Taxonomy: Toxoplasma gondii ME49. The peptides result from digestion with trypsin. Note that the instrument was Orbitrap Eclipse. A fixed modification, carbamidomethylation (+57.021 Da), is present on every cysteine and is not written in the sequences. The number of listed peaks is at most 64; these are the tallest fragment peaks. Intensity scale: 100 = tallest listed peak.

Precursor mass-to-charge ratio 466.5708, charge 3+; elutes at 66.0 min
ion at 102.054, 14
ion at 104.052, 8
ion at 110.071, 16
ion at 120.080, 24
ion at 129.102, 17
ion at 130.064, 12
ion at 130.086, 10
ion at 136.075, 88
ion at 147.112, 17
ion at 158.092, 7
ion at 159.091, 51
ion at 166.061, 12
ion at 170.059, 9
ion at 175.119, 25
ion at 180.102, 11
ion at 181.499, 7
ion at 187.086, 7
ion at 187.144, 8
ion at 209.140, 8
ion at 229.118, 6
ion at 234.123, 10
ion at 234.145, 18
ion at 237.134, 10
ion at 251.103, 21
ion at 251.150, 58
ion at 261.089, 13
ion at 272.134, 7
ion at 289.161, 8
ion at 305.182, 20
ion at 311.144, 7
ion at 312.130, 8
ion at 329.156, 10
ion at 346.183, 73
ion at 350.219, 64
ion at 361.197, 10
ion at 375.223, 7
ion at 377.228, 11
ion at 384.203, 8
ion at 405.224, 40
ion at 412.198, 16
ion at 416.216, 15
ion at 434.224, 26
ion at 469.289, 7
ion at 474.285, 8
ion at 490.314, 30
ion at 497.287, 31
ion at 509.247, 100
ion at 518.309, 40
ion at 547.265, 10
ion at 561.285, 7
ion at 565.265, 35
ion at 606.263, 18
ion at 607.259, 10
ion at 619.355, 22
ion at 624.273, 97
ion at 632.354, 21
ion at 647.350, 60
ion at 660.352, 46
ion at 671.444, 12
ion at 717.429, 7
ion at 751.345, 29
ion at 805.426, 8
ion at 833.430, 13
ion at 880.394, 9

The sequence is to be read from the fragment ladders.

The neutral mass calculated from the precursor m/z 466.5708 and charge 3+ is 1396.691 Da.

y series, read from the C-terminus, starting from water plus a proton (19.018):
y1 147.112: +128.094 = K
y2 234.145: +87.033 = S
y3 305.182: +71.037 = A
y4 434.224: +129.042 = E
y5 565.265: +131.041 = M
y6 751.345: +186.080 = W
y7 880.394: +129.049 = E
Whole peptide (MH+) minus the last y ion: 517.30 = a gap, not read here

From the N-terminus, the b series, with one proton (1.007) as its origin:
b(n) 405.224: +404.217 = a gap, not read here
b(n) 518.309: +113.085 = L/I
b(n) 647.350: +129.041 = E
b(n) 833.430: +186.080 = W

The steps fix <404.217>LEWMEASK, where a mass stands for residues that they leave open. Any L could be I.

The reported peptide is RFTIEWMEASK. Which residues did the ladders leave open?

Gap 404.217 -> RFT (404.217)
The peptide's calculated mass is 1396.681 Da.

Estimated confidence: 90%
Assigned peaks: {"147.112": "y1", "234.145": "y2", "305.182": "y3", "434.224": "y4", "565.265": "y5", "751.345": "y6", "880.394": "y7", "405.224": "b3", "518.309": "b4", "647.350": "b5", "833.430": "b6", "547.265": "b8^2", "129.102": "y1-18", "130.086": "y1-17", "416.216": "y4-18", "377.228": "a3", "490.314": "a4", "619.355": "a5", "102.054": "immonium E", "104.052": "immonium M", "120.080": "immonium F", "159.091": "immonium W"}